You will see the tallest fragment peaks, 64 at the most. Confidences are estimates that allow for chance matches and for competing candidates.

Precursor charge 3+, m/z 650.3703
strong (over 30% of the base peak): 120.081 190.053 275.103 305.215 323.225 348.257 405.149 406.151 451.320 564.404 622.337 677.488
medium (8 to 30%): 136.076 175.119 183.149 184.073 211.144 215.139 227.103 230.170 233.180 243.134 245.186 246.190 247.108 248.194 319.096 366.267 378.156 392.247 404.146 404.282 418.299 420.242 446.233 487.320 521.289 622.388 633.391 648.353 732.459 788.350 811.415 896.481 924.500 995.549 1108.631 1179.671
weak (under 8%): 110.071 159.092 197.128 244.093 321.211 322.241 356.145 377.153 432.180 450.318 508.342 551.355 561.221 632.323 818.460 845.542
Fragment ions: 451.32 y(1) +K[TMTpro]; 564.40 y(2) +L; 677.49 y(3) +L; 190.05 b(1) +[Acetyl]-M[Oxidation]; 319.10 b(2) +E; 432.18 b(3) +L; 561.22 b(4) +E; 788.35 b(6) +NI; 487.32 y(6)-H2O²⁺; 305.22 whole tag
Suggested sequence: [Acetyl]-M[Oxidation]ELENIVANTVLLK[TMTpro]
Match confidence: 0.99
Formula: C80[13C]7H150N18[15N]2O27S
Precursor mass error: +0.8 ppm
Matched intensity: 24%
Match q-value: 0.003
Neutral mass: 1948.089 Da
Order not shown by the fragments: N5-I6, V7-V11

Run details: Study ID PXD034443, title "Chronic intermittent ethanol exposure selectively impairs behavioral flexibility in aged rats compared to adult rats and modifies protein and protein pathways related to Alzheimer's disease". Sample origin: Rattus norvegicus. Sample conditions: material: hippocampus; time: aged (70 weeks old at start); tmt mix: ethanol gavage and water gavage rats; fraction: 2. For digestion, trypsin was used. The instrument was Q Exactive HF.